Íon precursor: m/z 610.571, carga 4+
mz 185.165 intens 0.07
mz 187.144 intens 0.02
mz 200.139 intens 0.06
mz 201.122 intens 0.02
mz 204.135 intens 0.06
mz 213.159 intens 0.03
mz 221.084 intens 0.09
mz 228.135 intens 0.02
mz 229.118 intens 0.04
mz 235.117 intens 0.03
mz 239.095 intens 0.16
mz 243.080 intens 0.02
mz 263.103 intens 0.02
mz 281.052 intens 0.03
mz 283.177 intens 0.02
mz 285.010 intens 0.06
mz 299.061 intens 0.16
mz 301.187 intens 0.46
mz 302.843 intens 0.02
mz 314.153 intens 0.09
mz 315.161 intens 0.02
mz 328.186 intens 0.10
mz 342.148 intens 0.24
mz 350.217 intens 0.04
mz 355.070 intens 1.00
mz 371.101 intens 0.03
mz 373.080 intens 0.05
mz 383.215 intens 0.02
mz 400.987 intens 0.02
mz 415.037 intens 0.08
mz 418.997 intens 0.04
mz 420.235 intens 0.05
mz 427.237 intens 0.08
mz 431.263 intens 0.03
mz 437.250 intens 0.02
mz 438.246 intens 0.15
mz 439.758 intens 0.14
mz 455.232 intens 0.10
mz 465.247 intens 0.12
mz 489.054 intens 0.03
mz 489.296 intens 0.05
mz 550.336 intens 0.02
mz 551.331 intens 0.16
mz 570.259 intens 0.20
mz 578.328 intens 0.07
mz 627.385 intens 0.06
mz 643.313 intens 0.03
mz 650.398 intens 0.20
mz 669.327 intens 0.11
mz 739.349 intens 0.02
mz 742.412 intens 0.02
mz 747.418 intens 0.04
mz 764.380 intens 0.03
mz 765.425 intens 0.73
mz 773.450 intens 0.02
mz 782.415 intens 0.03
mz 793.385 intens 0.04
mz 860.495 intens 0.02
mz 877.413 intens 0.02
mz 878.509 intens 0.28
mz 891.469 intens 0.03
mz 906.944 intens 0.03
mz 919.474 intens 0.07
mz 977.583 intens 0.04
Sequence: unknown
Observed mass: 2438.255 Da

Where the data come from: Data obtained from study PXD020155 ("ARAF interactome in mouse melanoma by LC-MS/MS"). Species sampled: Mus musculus. Experimental condition: strain: NRAS-mutated mouse melanoma cells; material: cultured melanoma cells; medium: HAM F-12 with 10% fetal bovine serum; extract: anti-ARAF immunoprecipitation, on-bead tryptic digest. The proteins had been digested by trypsin. Fragmentation: HCD; instrument: Q Exactive HF-X.